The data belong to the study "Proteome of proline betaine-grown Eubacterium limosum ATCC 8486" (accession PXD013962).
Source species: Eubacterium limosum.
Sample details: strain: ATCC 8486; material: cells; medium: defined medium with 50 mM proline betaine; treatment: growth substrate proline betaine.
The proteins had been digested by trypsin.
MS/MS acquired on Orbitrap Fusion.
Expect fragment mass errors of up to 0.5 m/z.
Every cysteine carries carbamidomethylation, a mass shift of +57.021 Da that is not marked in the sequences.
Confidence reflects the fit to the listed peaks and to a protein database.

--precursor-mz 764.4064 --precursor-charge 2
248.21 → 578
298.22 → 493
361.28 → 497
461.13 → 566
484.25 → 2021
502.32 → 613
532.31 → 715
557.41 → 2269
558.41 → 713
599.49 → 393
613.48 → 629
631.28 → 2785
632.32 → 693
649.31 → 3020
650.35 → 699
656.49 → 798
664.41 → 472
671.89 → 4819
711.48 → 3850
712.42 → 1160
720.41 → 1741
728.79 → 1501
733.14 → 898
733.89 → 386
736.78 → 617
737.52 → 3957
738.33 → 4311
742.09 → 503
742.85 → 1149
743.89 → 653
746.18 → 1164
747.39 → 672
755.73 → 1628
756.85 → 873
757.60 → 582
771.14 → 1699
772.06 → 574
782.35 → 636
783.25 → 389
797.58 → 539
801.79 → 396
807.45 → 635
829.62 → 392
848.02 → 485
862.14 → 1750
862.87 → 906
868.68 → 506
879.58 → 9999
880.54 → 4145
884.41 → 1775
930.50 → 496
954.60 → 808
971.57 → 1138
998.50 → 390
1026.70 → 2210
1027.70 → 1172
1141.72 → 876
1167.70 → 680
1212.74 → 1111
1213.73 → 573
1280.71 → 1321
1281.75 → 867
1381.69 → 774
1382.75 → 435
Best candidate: ESVADFPPQPVITK
Probability: 0.99
PTMs: none; Molecular formula: C70H110N16O22; Precursor error: +0.1 ppm; Matched intensity: 47%; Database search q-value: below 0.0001; Observed mass: 1526.798 Da; Stretches of unproven order: E1-S2, P7-Q9, P10-V11, T13-K14
Annotation:
248.21	y2+
298.22	b3-H2O+
361.28	y3+
484.25	b5-H2O+
502.32	b5+
557.41	y5+
558.41	y5+ isotope
631.28	b6-H2O+
649.31	b6+
650.35	b6+ isotope
656.49	y12++
755.73	prec-H2O++
879.58	y8+
880.54	y8+ isotope
971.57	b9+
1026.70	y9+
1027.70	y9+ isotope
1141.72	y10+
1167.70	b11+
1212.74	y11+
1213.73	y11+ isotope
1280.71	b12+
1281.75	b12+ isotope